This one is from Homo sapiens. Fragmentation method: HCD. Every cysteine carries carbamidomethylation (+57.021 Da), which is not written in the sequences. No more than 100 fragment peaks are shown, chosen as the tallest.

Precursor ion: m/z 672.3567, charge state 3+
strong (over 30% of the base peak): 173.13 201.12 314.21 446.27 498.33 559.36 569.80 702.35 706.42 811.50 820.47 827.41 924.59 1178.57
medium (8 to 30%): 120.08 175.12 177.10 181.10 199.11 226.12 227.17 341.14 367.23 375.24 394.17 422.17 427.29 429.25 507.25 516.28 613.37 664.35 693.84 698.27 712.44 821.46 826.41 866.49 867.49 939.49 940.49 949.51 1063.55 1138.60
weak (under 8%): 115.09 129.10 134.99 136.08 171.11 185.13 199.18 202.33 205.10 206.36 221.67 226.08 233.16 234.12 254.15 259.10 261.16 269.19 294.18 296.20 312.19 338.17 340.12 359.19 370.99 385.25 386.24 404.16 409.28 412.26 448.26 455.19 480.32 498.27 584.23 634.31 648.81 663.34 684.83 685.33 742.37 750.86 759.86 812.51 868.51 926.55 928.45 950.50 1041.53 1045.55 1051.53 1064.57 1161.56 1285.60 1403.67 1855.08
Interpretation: SIILANPQDNENFIATVR (0.99)
Mods: none
Elemental formula: C88H143N25O29
Error: -0.0 ppm
Cleavages seen: 14 of 17
From protein: High mobility group protein 20A (HMG20A, Q9NP66)
Residues: 322-339
Observed mass: 2014.048 Da
Marked peaks: 120.08 = immonium F, 173.13 = a2, 175.12 = y1, 185.13 = internal-LA, 199.18 = internal-II-CO, 201.12 = b2, 226.12 = internal-PQ, 227.17 = internal-II, 296.20 = b3-H2O, 314.21 = b3, 341.14 = internal-PQD, 375.24 = y3, 385.25 = internal-IATV, 409.28 = b4-H2O, 412.26 = internal-ILAN, 427.29 = b4, 429.25 = y4-NH3, 446.27 = y4, 455.19 = internal-NPQD, 480.32 = b5-H2O, 498.33 = b5, 559.36 = y5, 584.23 = internal-PQDNE, 693.84 = y12-NH3++, 698.27 = internal-PQDNEN, 702.35 = y12++, 706.42 = y6, 750.86 = y13-NH3++, 820.47 = y7, 949.51 = y8, 1045.55 = y9-H2O, 1063.55 = y9, 1161.56 = y10-NH3, 1178.57 = y10